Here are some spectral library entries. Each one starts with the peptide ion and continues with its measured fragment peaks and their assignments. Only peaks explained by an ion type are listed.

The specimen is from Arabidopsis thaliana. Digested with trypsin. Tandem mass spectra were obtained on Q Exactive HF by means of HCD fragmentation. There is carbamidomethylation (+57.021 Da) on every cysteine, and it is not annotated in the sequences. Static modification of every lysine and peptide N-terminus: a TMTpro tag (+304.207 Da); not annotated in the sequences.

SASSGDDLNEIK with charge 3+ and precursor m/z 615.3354
102.055; 6 immonium E
145.061; 4 int SG
173.056; 4 int GD
201.123; 6 int DL-CO
203.066; 1 int DD-CO
216.098; 6 int NE-CO
226.082; 9 int NE-H2O
228.134; 4 int LN
229.118; 2 int DL
231.061; 2 int DD
244.093; 10 int NE
260.088; 6 int SGD
288.082; 8 int GDD
305.214; 11 cleaved tag
357.177; 2 int LNE
375.115; 6 int SGDD
392.246; 12 b1
435.289; 3 a2
445.272; 2 b2-H2O
451.320; 100 y1
463.283; 19 b2
522.317; 2 a3
532.305; 6 b3-H2O
550.316; 25 b3
564.404; 39 y2
609.351; 2 a4
619.336; 5 b4-H2O
637.347; 12 b4
675.435; 4 y3-H2O
676.358; 2 b5-H2O
693.445; 10 y3
694.368; 7 b5
790.462; 3 y4-NH3
791.388; 2 b6-H2O
807.489; 9 y4
809.395; 15 b6
906.412; 5 b7-H2O
924.422; 79 b7
1009.508; 2 a8
1037.506; 7 b8
1151.548; 2 b9
Match probability: 99%

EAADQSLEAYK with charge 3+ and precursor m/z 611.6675
101.071; 9 immonium Q
102.055; 93 immonium E
136.076; 47 immonium Y
258.109; 5 int AAD
305.214; 26 cleaved tag
330.166; 4 int SLE
434.257; 25 b1
451.320; 100 y1
505.294; 35 b2
576.331; 49 b3
614.383; 48 y2
685.420; 33 y3
691.358; 55 b4
791.426; 4 a5
796.455; 7 y4-H2O
814.462; 17 y4
819.416; 25 b5
888.437; 48 b6-H2O
906.447; 26 b6
Match probability: 99%